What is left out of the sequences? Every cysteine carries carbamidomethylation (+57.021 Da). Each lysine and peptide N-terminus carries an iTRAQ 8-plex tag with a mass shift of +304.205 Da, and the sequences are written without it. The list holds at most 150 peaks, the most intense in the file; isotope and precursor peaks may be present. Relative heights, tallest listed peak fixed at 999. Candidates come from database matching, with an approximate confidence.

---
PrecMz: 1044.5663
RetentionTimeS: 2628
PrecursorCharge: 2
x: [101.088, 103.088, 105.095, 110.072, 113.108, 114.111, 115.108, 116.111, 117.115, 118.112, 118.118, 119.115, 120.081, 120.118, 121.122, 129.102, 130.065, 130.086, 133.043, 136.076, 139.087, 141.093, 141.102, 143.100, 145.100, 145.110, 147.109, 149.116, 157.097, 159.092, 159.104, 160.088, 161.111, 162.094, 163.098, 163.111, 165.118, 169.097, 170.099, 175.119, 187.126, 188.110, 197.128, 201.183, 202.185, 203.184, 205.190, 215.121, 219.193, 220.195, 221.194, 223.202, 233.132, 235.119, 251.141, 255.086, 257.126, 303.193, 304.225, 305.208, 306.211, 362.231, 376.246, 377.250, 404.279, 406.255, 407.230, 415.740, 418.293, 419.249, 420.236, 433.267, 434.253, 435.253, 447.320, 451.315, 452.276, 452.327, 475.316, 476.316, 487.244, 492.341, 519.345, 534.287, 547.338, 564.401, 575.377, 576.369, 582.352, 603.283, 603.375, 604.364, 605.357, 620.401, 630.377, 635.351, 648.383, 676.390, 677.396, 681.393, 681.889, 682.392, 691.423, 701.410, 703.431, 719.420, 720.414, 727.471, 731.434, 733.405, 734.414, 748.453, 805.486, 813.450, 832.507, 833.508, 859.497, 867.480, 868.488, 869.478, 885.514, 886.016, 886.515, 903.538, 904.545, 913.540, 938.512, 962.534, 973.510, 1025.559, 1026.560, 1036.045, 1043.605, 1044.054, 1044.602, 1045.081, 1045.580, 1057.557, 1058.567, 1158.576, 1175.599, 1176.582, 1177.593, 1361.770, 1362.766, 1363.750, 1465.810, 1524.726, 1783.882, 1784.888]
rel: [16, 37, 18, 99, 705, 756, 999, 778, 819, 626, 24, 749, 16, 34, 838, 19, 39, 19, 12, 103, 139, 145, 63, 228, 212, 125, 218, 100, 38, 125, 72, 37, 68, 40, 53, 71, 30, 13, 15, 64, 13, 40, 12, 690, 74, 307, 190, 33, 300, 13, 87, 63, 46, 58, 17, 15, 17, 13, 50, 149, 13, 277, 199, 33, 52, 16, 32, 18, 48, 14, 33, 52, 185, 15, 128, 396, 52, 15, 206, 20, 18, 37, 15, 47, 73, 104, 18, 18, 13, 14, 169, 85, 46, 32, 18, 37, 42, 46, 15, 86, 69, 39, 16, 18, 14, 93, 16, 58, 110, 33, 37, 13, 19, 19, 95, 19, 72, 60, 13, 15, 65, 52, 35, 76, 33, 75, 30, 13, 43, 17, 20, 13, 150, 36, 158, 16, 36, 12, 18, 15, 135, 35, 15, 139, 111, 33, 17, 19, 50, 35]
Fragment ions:
| m/z | ion |
|---|---|
| 451.315 | y1 +K |
| 564.401 | y2 +L |
| 727.471 | y3 +Y |
| 913.540 | y4 +W |
| 362.231 | b1 +G |
| 475.316 | b2 +L |
| 603.375 | b3 +Q |
| 731.434 | b4 +Q |
| 859.497 | b5 +Q |
| 1175.599 | b8 +NSD |
| 1524.726 | b10 +WY |
| 1158.576 | b8-NH3 |
| 447.320 | a2 |
| 575.377 | a3 |
| 1036.045 | precursor-NH3²⁺ |
| 136.076 | imm(Y) |
| 159.092 | imm(W) |
| 113.108 | reporter ion |
| 114.111 | reporter ion |
| 115.108 | reporter ion |
| 116.111 | reporter ion |
| 117.115 | reporter ion |
| 118.112 | reporter ion |
| 118.118 | reporter ion |
| 119.115 | reporter ion |
| 120.118 | reporter ion |
| 121.122 | reporter ion |
| 476.316 | b2 isotope |
Sequences that fit:
* GLQQQNSDWYLK [0.99]
Calculated mass: 2087.1261 Da; From protein: Ras GTPase-activating-like protein IQGAP1 (IQGAP1, P46940); Species: Homo sapiens; Neutral mass: 2087.118 Da

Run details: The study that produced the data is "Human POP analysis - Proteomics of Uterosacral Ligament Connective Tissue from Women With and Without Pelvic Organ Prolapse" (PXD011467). This sample is of Homo sapiens origin. Conditions of this sample: material: uterosacral ligament connective tissue. Cleavage enzyme: trypsin. Acquisition was done on Q Exactive.